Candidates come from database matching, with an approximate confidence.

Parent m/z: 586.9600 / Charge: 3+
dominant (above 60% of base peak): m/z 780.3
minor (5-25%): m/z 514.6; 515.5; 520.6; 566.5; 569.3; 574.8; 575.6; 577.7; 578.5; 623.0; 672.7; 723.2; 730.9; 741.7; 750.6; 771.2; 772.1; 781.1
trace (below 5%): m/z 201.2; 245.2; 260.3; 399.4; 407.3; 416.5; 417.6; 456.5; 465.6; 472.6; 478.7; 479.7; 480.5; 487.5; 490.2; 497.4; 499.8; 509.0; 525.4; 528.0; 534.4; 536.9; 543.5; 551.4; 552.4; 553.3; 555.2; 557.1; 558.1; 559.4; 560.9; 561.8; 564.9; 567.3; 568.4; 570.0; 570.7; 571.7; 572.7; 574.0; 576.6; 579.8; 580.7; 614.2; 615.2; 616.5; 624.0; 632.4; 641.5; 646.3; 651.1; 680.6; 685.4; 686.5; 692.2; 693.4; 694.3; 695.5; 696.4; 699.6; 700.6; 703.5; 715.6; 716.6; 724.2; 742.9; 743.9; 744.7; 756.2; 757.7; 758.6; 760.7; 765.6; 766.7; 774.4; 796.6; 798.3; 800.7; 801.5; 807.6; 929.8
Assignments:
y10++ 623.0
y11++ +V 672.7
y12++ +T 723.2
y13++ +N 780.3
y13+++ 520.6
b2 +SL 201.2
y13-H2O+++ or y13-NH3+++ 514.6
b13-H2O++ or b13-NH3++ 741.7
y13-H2O++ or y13-NH3++ 771.2
Sequence: SLNTVW[Dioxidation]AQHLSDDLK, 0.85; another sequence or form, 0.15
Formula: C76H119N21O27; Monoisotopic mass: 1757.8584 Da; Precursor mass error: -0.1 ppm; Bonds covered: 4 of 14

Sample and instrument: The material is from Selaginella moellendorffii. The protease used was trypsin. Acquisition was done on Orbitrap Fusion Lumos. MS2 resolution: low (0.5 m/z tolerance).